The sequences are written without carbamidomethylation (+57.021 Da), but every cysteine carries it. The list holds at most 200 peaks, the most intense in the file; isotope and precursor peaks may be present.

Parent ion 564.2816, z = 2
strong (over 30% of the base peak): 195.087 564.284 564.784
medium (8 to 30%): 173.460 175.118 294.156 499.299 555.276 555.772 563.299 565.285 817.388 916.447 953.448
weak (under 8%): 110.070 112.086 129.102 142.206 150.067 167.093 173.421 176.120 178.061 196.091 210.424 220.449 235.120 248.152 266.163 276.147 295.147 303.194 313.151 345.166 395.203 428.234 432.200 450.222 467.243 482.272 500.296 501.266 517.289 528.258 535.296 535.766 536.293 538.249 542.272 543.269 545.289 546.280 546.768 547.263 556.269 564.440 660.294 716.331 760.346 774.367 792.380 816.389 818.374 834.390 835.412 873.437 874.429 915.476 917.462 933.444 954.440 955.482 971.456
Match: GHVTSAERDR, probability 98%
Modified residues: none
Precursor mass error: +0.6 ppm
Intensity explained: 65%
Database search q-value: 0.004
Organism: Fusobacterium nucleatum
Measured neutral mass: 1126.549 Da
Order taken from the database: S5-D9
Fragment ions:
- y1, 175.118
- y7, 834.390
- y8²⁺, 467.243
- y9²⁺, 535.766
- b2, 195.087
- b3, 294.156
- b4, 395.203
- b9, 953.448
- y3-H2O, 428.234
- y6-NH3, 716.331
- y7-H2O, 816.389
- y7-NH3, 817.388
- y8-H2O, 915.476
- y8-NH3, 916.447
- b3-H2O, 276.147
- a2, 167.093
- a3, 266.163
- prec-H2O²⁺, 555.276
- prec-NH3²⁺, 555.772
- prec²⁺, 564.284
- imm. H, 110.070
- imm. R-NH3, 112.086
- y1 13C, 176.120
- b2 13C, 196.091
- prec-NH3²⁺ 13C, 556.269
- prec²⁺ 13C, 564.784
- prec²⁺ 13C2, 565.285

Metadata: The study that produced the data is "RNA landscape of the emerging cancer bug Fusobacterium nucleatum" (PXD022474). The sample analysed here came from Fusobacterium nucleatum subsp. nucleatum ATCC 23726. Conditions of this sample: strain: ATCC 23726. Proteins were subjected to digestion with trypsin. Spectra were recorded on Orbitrap Fusion using HCD fragmentation.